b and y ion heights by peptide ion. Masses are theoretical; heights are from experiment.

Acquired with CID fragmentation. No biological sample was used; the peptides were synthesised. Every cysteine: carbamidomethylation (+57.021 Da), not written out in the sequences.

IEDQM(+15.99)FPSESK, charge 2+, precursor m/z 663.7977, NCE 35
234.145 : 12 [y2+]
243.134 : 20 [b2+]
274.140 : 1 [y5++]
358.161 : 7 [b3+]
363.187 : 5 [y3+]
421.192 : 1 [y7++]
450.219 : 11 [y4+]
485.221 : 3 [y8++]
486.219 : 6 [b4+]
542.734 : 21 [y9++]
547.272 : 100 [y5+]
607.256 : 16 [y10++]
633.255 : 31 [b5+]
694.341 : 42 [y6+]
780.323 : 32 [b6+]
841.376 : 25 [y7+]
877.376 : 5 [b7+]
964.408 : 4 [b8+]
969.435 : 10 [y8+]
1084.462 : 60 [y9+]
1093.451 : 17 [b9+]
1180.483 : 6 [b10+]
1213.504 : 4 [y10+]

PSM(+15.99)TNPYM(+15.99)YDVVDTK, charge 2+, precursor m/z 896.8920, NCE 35
248.160 : 1 [y2+]
332.127 : 2 [b3+]
363.187 : 10 [y3+]
420.211 : 1 [y7++]
433.175 : 4 [b4+]
462.256 : 9 [y4+]
547.218 : 18 [b5+]
561.324 : 13 [y5+]
575.260 : 1 [y9++]
623.787 : 3 [y10++]
644.271 : 1 [b6+]
676.351 : 9 [y6+]
680.808 : 1 [y11++]
731.332 : 1 [y12++]
804.850 : 4 [y13++]
807.334 : 4 [b7+]
839.415 : 19 [y7+]
848.366 : 3 [y14++]
954.370 : 4 [b8+]
986.450 : 9 [y8+]
1117.433 : 4 [b9+]
1149.513 : 6 [y9+]
1232.460 : 13 [b10+]
1246.566 : 100 [y10+]
1331.528 : 7 [b11+]
1360.609 : 14 [y11+]
1430.597 : 10 [b12+]
1461.657 : 10 [y12+]
1545.624 : 25 [b13+]
1608.692 : 1 [y13+]
1646.671 : 2 [b14+]
1695.724 : 1 [y14+]

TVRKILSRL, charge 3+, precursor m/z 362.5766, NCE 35
132.102 : 12 [y1+]
144.605 : 1 [y2++]
179.116 : 1 [b3++]
188.121 : 3 [y3++]
201.123 : 12 [b2+]
243.163 : 7 [b4++]
244.663 : 15 [y4++]
288.203 : 5 [y2+]
299.705 : 87 [b5++]
301.205 : 22 [y5++]
356.247 : 8 [b6++]
365.253 : 1 [y6++]
375.235 : 75 [y3+]
399.763 : 2 [b7++]
443.303 : 46 [y7++]
477.814 : 34 [b8++]
485.319 : 56 [b4+]
488.319 : 100 [y4+]
492.837 : 12 [y8++]
598.404 : 8 [b5+]
601.403 : 7 [y5+]
711.488 : 1 [b6+]

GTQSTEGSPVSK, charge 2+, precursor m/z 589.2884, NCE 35
234.145 : 19 [y2+]
287.135 : 8 [b3+]
333.213 : 2 [y3+]
352.185 : 1 [y7++]
374.167 : 14 [b4+]
402.709 : 1 [y8++]
430.266 : 83 [y4+]
446.225 : 1 [y9++]
475.215 : 18 [b5+]
510.254 : 59 [y10++]
517.298 : 27 [y5+]
560.778 : 1 [y11++]
574.320 : 100 [y6+]
604.257 : 17 [b6+]
661.279 : 10 [b7+]
703.362 : 80 [y7+]
748.311 : 29 [b8+]
804.410 : 39 [y8+]
845.364 : 1 [b9+]
891.442 : 59 [y9+]
944.432 : 25 [b10+]
1019.500 : 5 [y10+]
1031.464 : 10 [b11+]

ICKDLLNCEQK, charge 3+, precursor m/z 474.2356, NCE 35
138.089 : 1 [y2++]
147.113 : 1 [y1+]
202.611 : 1 [y3++]
259.126 : 1 [b4++]
274.122 : 5 [b2+]
275.171 : 5 [y2+]
282.626 : 1 [y4++]
315.668 : 2 [b5++]
339.647 : 6 [y5++]
372.210 : 10 [b6++]
396.189 : 3 [y6++]
402.217 : 3 [b3+]
404.214 : 5 [y3+]
429.231 : 4 [b7++]
452.731 : 6 [y7++]
517.244 : 4 [b4+]
564.245 : 20 [y4+]
573.768 : 5 [b9++]
574.292 : 26 [y9++]
630.328 : 12 [b5+]
637.797 : 3 [b10++]
654.308 : 100 [y10++]
678.288 : 31 [y5+]
743.412 : 7 [b6+]
791.372 : 2 [y6+]
857.455 : 1 [b7+]
904.456 : 1 [y7+]
1017.486 : 1 [b8+]
1019.483 : 1 [y8+]
1146.528 : 1 [b9+]

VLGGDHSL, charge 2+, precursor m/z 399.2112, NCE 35
132.102 : 1 [y1+]
213.160 : 34 [b2+]
219.134 : 1 [y2+]
270.181 : 2 [b3+]
293.135 : 1 [y6++]
327.203 : 1 [b4+]
333.664 : 1 [b7++]
349.677 : 2 [y7++]
356.193 : 1 [y3+]
442.230 : 1 [b5+]
471.220 : 1 [y4+]
528.241 : 2 [y5+]
579.289 : 1 [b6+]
585.263 : 100 [y6+]
666.321 : 1 [b7+]
698.347 : 5 [y7+]

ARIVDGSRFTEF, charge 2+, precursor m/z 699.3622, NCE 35
228.146 : 3 [b2+]
295.129 : 1 [y2+]
341.230 : 1 [b3+]
350.193 : 1 [b7++]
396.177 : 1 [y3+]
422.203 : 1 [y7++]
428.243 : 6 [b8++]
440.298 : 4 [b4+]
479.717 : 1 [y8++]
501.778 : 1 [b9++]
529.251 : 1 [y9++]
552.301 : 3 [b10++]
555.325 : 100 [b5+]
585.793 : 1 [y10++]
612.346 : 2 [b6+]
616.823 : 25 [b11++]
663.844 : 2 [y11++]
699.346 : 1 [y5+]
699.378 : 1 [b7+]
786.378 : 2 [y6+]
843.400 : 89 [y7+]
855.480 : 1 [b8+]
958.427 : 8 [y8+]
1002.548 : 1 [b9+]
1057.495 : 5 [y9+]
1170.579 : 8 [y10+]
1232.638 : 1 [b11+]
1326.680 : 1 [y11+]

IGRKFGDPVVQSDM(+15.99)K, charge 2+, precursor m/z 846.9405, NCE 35
294.148 : 5 [y2+]
327.214 : 1 [b3+]
409.175 : 1 [y3+]
436.243 : 1 [b8++]
455.309 : 1 [b4+]
460.231 : 1 [y8++]
485.777 : 1 [b9++]
496.207 : 2 [y4+]
535.311 : 1 [b10++]
599.341 : 1 [b11++]
602.377 : 2 [b5+]
624.266 : 3 [y5+]
642.857 : 1 [b12++]
659.399 : 4 [b6+]
700.370 : 16 [b13++]
723.334 : 4 [y6+]
761.888 : 2 [y13++]
773.888 : 6 [b14++]
774.426 : 100 [b7+]
790.398 : 1 [y14++]
871.478 : 1 [b8+]
919.455 : 64 [y8+]
970.547 : 6 [b9+]
1034.482 : 1 [y9+]
1069.615 : 9 [b10+]
1091.504 : 2 [y10+]
1197.674 : 7 [b11+]
1238.572 : 1 [y11+]
1284.706 : 2 [b12+]
1366.667 : 1 [y12+]
1399.733 : 18 [b13+]
1546.768 : 1 [b14+]

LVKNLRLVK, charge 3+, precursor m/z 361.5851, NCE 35
123.594 : 1 [y2++]
147.113 : 14 [y1+]
171.131 : 4 [b3++]
213.160 : 35 [b2+]
228.152 : 2 [b4++]
246.181 : 3 [y2+]
258.187 : 4 [y4++]
314.729 : 4 [y5++]
341.255 : 4 [b3+]
371.750 : 11 [y6++]
419.287 : 4 [b7++]
435.798 : 100 [y7++]
455.298 : 7 [b4+]
468.821 : 19 [b8++]
485.332 : 34 [y8++]
515.366 : 1 [y4+]
568.382 : 1 [b5+]
628.450 : 1 [y5+]
724.483 : 5 [b6+]
742.493 : 4 [y6+]

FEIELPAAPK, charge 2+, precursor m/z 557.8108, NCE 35
242.150 : 1 [y5++]
244.166 : 9 [y2+]
277.118 : 61 [b2+]
298.692 : 1 [y6++]
315.203 : 2 [y3+]
363.213 : 1 [y7++]
386.240 : 1 [y4+]
390.202 : 16 [b3+]
419.755 : 15 [y8++]
483.293 : 35 [y5+]
484.277 : 8 [y9++]
519.245 : 13 [b4+]
596.377 : 24 [y6+]
632.329 : 15 [b5+]
725.419 : 50 [y7+]
729.382 : 1 [b6+]
800.419 : 2 [b7+]
838.503 : 100 [y8+]
871.456 : 13 [b8+]
967.546 : 2 [y9+]
968.509 : 1 [b9+]